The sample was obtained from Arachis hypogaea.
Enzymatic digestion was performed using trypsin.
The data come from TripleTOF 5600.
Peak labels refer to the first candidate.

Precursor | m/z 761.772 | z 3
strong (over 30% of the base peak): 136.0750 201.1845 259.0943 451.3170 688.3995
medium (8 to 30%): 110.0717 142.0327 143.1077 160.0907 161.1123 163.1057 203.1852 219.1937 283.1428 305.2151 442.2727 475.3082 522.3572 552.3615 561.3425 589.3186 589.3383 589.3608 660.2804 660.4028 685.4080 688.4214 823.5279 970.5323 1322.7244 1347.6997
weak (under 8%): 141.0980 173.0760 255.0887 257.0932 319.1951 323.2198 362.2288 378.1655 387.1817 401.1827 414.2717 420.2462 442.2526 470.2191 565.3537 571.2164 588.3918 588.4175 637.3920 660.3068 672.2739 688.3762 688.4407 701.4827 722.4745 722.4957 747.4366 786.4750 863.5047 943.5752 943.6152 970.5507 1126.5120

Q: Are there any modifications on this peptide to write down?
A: Yes: an iTRAQ 8-plex tag on the N-terminus and an iTRAQ 8-plex tag on K15.

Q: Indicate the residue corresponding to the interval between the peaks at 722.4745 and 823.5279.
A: Difference 101.0534, in line with threonine (T) (residue mass 101.0477).

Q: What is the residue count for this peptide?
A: Number of residues: 15.

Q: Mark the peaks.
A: 451.3170 -> y1; 552.3615 -> y2; 722.4745 -> y4; 823.5279 -> y5; 442.2727 -> b1; 589.3383 -> b2; 688.3995 -> b3; 970.5323 -> b6; 1347.6997 -> b9; 414.2717 -> a1; 561.3425 -> a2; 660.4028 -> a3; 378.1655 -> int YVD; 110.0717 -> immonium H; 136.0750 -> immonium Y

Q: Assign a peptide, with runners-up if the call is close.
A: (itraq8)-HFVPGQYVDITGITK(itraq8)
Confidence in the match: 0.99
Also possible: none found